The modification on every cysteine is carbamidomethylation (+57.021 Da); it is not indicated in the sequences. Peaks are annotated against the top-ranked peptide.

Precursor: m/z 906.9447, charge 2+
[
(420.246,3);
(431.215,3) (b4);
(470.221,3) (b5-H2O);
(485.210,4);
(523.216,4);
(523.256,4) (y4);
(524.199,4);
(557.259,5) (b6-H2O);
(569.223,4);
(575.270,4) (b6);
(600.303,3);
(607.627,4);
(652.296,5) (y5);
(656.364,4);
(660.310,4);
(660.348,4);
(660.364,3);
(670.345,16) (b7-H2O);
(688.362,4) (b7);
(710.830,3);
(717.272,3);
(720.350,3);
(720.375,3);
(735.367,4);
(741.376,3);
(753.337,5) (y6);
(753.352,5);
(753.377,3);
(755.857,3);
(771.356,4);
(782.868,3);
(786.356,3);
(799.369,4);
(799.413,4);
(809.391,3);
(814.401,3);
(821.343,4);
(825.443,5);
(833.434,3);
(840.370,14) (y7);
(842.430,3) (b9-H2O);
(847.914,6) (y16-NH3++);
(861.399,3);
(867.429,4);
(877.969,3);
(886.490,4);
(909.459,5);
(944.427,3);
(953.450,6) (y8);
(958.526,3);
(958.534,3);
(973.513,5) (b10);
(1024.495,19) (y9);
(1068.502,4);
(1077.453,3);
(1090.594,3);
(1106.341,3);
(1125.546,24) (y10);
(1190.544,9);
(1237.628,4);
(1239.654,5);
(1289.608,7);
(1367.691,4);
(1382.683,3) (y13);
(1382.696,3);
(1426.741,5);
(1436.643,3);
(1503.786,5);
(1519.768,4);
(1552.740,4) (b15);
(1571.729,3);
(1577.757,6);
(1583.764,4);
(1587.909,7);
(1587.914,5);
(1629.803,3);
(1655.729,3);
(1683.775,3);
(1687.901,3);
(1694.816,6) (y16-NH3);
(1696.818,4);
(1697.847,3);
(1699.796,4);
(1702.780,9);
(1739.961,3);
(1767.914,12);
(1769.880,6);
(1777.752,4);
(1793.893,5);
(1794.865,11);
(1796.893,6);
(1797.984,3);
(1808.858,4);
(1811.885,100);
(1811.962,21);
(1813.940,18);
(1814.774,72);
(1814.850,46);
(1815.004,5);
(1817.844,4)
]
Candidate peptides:
* TDLTGSITALSTEDFNK, 0.99
Formula: C77H125N19O31
Intensity explained: 19%
Backbone bonds with an ion: 10 of 16
Observed mass: 1811.875 Da
Residues the ladder does not order: T1-T4, G5-S6, D14-F15, N16-K17

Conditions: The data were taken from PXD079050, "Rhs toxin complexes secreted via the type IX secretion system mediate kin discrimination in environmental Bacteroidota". The specimen is from Chryseobacterium nematophagum. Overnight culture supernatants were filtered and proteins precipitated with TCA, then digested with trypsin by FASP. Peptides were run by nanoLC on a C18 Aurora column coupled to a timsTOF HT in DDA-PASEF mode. Experimental condition: material: culture supernatant (secreted proteins); time: overnight culture; extract: TCA precipitation. Proteins were cut into peptides with trypsin. The mass spectrometer was timsTOF HT.